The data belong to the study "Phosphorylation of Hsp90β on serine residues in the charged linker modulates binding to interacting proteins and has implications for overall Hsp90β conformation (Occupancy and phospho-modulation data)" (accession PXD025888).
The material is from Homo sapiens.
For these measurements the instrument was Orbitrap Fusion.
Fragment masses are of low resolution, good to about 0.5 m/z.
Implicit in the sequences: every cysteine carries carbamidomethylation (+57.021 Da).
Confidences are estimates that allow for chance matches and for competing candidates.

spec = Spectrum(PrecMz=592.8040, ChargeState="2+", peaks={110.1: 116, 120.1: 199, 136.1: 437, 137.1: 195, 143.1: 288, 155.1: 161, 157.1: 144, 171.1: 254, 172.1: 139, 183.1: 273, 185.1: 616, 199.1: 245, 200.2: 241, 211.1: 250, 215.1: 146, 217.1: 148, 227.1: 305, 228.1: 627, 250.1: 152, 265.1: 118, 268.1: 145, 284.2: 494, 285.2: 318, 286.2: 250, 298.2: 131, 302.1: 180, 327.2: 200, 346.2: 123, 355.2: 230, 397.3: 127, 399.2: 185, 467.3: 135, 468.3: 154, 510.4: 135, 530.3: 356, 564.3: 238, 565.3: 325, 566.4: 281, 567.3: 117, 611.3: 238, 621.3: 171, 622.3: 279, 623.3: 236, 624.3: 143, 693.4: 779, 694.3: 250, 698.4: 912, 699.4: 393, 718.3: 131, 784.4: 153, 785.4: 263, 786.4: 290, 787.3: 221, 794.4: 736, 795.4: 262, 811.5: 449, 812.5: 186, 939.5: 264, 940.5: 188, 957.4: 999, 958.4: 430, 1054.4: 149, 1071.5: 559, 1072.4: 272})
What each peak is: 185.1 y1 +R[+10.0083], 286.2 y2 +T, 399.2 y3 +L, 530.3 y4 +M, 693.4 y5 +Y, 794.4 y6 +T, 957.4 y7 +Y, 1071.5 y8 +N, 228.1 b2 +IN, 786.4 b6, 939.5 y7-H2O, 1054.4 y8-NH3, 211.1 b2-NH3, 136.1 immonium Y, 694.3 y5 isotope, 795.4 y6 isotope, 958.4 y7 isotope, 1072.4 y8 isotope
Peptide: INYTYMLTR[+10.0083], secure
PTMs: a heavy SILAC label on R9
Elemental formula: C47[13C]6H83N9[15N]4O15S
Precursor mass error: -0.0 ppm
Bonds covered: 8 of 8
Protein: NF-kappa-B-repressing factor (NKRF, O15226)
Order not shown by the fragments: none